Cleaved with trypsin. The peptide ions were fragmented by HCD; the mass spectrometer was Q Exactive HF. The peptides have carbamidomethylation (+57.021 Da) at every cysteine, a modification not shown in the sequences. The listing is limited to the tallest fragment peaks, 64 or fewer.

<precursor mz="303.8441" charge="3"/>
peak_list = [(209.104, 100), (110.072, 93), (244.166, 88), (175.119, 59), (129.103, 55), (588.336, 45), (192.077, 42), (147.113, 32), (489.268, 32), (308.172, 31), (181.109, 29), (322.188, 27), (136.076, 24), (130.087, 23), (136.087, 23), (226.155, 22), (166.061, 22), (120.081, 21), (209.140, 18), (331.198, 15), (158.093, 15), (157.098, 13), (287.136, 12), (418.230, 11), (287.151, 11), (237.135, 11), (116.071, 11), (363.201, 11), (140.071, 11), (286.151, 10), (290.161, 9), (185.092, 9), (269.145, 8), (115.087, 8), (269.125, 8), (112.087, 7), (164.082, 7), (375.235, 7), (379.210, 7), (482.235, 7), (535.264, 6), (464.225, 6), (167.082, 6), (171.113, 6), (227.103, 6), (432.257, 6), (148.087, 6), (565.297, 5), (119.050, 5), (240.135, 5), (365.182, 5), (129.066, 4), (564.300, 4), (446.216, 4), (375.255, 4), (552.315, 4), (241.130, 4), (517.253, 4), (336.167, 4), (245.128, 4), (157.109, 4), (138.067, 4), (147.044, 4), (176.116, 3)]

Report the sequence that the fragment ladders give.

The precursor at m/z 303.8441, charge 3+, has a neutral mass of 908.510 Da.

From the C-terminus, the y series, with water plus one proton (19.018) as its origin:
y1 147.113: +128.095 = K
y2 244.166: +97.053 = P
y3 331.198: +87.032 = S
y4 418.230: +87.032 = S
y5 489.268: +71.038 = A
y6 588.336: +99.068 = V
What remains between the final y ion and the whole peptide (MH+)? 321.18 = unidentified residues

The steps fix [321.18]VASSPK, where a mass stands for residues that they leave open.

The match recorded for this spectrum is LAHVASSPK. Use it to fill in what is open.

321.18 Da is LAH, whose residues add up to 321.180.
The whole peptide comes to 908.508 Da, against 908.510 measured.

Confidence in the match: very strong
Labelled peaks: 110.07 imm(H) | 129.10 y1-H2O | 130.09 y1-NH3 | 147.11 y1 | 157.10 y3-H2O^2+ | 226.16 y2-H2O | 244.17 y2 | 308.17 int. AHV | 322.19 b3 | 331.20 y3 | 363.20 y7^2+ | 379.21 int. AHVA | 418.23 y4 | 489.27 y5 | 588.34 y6